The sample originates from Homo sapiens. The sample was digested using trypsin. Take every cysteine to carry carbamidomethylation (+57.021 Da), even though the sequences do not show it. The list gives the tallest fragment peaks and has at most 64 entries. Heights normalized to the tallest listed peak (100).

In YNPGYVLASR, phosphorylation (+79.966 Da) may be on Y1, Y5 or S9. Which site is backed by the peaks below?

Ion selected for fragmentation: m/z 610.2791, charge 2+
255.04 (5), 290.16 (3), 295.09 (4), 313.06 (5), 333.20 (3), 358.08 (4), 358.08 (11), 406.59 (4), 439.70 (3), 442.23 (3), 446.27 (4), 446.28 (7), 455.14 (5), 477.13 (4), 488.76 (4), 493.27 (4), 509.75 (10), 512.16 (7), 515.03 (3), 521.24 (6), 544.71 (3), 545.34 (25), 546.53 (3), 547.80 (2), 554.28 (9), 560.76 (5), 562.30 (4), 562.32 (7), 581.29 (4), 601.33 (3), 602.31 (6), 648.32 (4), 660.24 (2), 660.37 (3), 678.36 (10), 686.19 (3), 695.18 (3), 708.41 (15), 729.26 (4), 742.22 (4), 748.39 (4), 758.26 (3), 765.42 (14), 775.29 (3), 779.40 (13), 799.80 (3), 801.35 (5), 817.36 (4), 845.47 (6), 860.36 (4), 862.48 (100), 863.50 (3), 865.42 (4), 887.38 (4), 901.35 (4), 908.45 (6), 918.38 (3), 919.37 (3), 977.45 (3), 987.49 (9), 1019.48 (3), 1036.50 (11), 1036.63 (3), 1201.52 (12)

y(6) at 708.41, y(7) at 765.42 and y(8) at 862.48 will fit Y1 but will not fit Y5. Fits Y1, not S9: y(5) at 545.34, y(6) at 708.41 and y(8) at 862.48. Modified at Y1: Y[Phospho]NPGYVLASR.

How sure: near certain
Peak assignments:
m/z 358.08: b(2)
m/z 446.27: y(4)
m/z 488.76: y(9)++
m/z 512.16: b(4)
m/z 545.34: y(5)
m/z 601.33: int. PGYVLA
m/z 708.41: y(6)
m/z 748.39: y(7)-NH3
m/z 765.42: y(7)
m/z 862.48: y(8)
m/z 887.38: b(7)